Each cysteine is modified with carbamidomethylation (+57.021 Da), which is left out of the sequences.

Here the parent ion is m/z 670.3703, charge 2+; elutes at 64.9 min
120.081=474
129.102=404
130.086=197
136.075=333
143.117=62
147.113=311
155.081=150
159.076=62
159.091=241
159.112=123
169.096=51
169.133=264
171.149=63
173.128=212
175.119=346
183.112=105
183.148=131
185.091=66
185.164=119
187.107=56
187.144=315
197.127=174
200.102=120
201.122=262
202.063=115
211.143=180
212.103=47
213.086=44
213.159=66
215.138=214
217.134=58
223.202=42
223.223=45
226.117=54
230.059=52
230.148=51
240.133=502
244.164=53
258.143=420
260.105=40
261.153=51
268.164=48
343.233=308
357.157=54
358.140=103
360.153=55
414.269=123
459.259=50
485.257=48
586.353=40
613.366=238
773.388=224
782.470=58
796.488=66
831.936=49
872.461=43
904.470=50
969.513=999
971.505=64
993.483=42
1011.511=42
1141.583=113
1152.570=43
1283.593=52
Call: ISGLPVCPELVR
Confidence: very strong
Also possible: -
Elemental formula: C59H102N16O17S
Theoretical neutral mass: 1338.7330 Da
Mass error: -5.2 ppm
Backbone bonds with an ion: 7 of 11
From protein: DNA helicase MCM9 (Mcm9, Q2KHI9)
Position in protein: 100-111
Neutral mass: 1338.726 Da
Order not fixed by the main ion series: I1-S2, P8-V11
Annotation:
120.081=474 ?
129.102=404 ?
130.086=197 ?
136.075=333 ?
143.117=62 ?
147.113=311 ?
155.081=150 ?
159.076=62 ?
159.091=241 ?
159.112=123 ?
169.096=51 ?
169.133=264 ?
171.149=63 ?
173.128=212 a2
175.119=346 y1
183.112=105 b2-18
183.148=131 ?
185.091=66 ?
185.164=119 ?
187.107=56 ?
187.144=315 ?
197.127=174 ?
200.102=120 ?
201.122=262 b2
202.063=115 ?
211.143=180 ?
212.103=47 ?
213.086=44 ?
213.159=66 ?
215.138=214 ?
217.134=58 ?
223.202=42 ?
223.223=45 ?
226.117=54 ?
230.059=52 ?
230.148=51 a3
240.133=502 b3-18
244.164=53 ?
258.143=420 b3
260.105=40 ?
261.153=51 ?
268.164=48 internal GLP
343.233=308 ?
357.157=54 internal PVC
358.140=103 ?
360.153=55 ?
414.269=123 ?
459.259=50 ?
485.257=48 y8^2+
586.353=40 ?
613.366=238 y5
773.388=224 y6
782.470=58 ?
796.488=66 ?
831.936=49 ?
872.461=43 y7
904.470=50 ?
969.513=999 y8
971.505=64 ?
993.483=42 ?
1011.511=42 ?
1141.583=113 ?
1152.570=43 ?
1283.593=52 ?

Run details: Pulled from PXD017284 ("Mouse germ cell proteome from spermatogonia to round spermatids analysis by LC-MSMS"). Sample from Mus musculus. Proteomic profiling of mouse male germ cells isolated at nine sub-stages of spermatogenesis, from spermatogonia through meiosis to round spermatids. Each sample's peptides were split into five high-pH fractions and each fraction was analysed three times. Conditions of this sample: material: male germ cells; fraction: fraction 4. Digest: trypsin. The peptide ions were fragmented by HCD; the mass spectrometer was Q Exactive HF.